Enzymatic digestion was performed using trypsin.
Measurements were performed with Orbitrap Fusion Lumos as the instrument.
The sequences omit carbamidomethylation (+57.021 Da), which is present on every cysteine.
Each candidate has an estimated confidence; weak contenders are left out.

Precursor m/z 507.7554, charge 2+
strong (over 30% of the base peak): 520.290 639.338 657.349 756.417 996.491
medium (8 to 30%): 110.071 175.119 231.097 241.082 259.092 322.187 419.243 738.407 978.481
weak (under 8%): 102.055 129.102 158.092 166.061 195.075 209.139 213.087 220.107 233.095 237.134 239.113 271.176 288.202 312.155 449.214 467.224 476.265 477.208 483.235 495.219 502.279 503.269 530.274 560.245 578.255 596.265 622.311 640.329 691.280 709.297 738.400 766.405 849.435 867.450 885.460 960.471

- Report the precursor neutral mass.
  1013.496 Da; that is (m/z − 1.00728) times 2.

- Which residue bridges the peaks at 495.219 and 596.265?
  The match is threonine (T): gap 101.046, residue mass 101.048.

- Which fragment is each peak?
    175.12 y1
  288.20 y2
  419.24 y3
  520.29 y4
  657.35 y5
  756.42 y6
  885.46 y7
  259.09 b2
  495.22 b4
  596.27 b5
  158.09 y1-NH3
  271.18 y2-NH3
  502.28 y4-H2O
  639.34 y5-H2O
  640.33 y5-NH3
  738.41 y6-H2O
  867.45 y7-H2O
  241.08 b2-H2O
  477.21 b4-H2O
  578.26 b5-H2O
  709.30 b6-H2O
  102.06 a1
  231.10 a2
  467.22 a4
  209.14 VH-CO internal
  233.10 TM internal
  237.13 VH internal
  239.11 HT internal
  483.24 HTML internal
  110.07 immonium H

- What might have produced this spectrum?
  EEVHTMLR (0.99)